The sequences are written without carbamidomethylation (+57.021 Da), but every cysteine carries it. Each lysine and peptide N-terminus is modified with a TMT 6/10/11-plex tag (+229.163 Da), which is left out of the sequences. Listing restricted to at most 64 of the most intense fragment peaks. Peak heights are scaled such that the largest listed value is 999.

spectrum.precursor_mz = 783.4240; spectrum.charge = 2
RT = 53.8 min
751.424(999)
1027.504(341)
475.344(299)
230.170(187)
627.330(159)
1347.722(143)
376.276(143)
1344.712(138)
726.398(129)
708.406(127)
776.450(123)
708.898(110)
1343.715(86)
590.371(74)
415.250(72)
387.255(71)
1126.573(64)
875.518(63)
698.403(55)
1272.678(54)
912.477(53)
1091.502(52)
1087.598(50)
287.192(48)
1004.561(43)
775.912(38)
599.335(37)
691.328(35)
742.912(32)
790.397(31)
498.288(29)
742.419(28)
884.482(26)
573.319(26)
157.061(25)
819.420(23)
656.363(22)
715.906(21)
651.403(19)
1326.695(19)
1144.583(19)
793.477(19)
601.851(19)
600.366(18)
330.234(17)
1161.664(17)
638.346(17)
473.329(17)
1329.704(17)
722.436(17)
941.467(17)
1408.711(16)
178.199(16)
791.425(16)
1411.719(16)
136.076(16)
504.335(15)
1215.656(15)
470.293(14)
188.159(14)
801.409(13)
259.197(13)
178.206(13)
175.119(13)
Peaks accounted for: y1 at 376.276, y2 at 475.344, y3 at 590.371, y4 at 776.450, y5 at 875.518, y6 at 1004.561, b1 at 287.192, b2 at 415.250, b4 at 691.328, b5 at 790.397, b7 at 1091.502, y7-CH4SO at 1087.598, y8-CH4SO at 1215.656, b3-CH4SO at 498.288, b4-CH4SO at 627.330, b5-CH4SO at 726.398, b6-CH4SO at 912.477, b7-CH4SO at 1027.504, b8-CH4SO at 1126.573, a1 at 259.197, a2 at 387.255, precursor-CH4SO++ at 751.424, intact tag at 230.170
Interpretation: GQM(ox)EVWDVK
Assignment confidence: 0.99
Mods: oxidation on M3
Elemental formula: C64[13C]8H114N14[15N]2O20S
Monoisotopic mass: 1564.8325 Da
Precursor error: +0.6 ppm
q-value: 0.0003
Order not fixed by the main ion series: none

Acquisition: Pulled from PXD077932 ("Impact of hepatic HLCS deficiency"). Sample origin: Mus musculus. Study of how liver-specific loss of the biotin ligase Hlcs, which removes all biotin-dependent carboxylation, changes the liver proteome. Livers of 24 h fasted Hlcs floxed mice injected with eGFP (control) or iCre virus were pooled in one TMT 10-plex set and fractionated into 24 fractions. Sample details: run type: fraction series; material: liver; genotype: Hlcs floxed; time: 24 h fasted; tmt mix: eGFP-injected control and iCre-injected Hlcs liver knockout; fraction: 14. Proteins were subjected to digestion with trypsin. The measurements used Orbitrap Fusion Lumos as the mass spectrometer and HCD for fragmentation.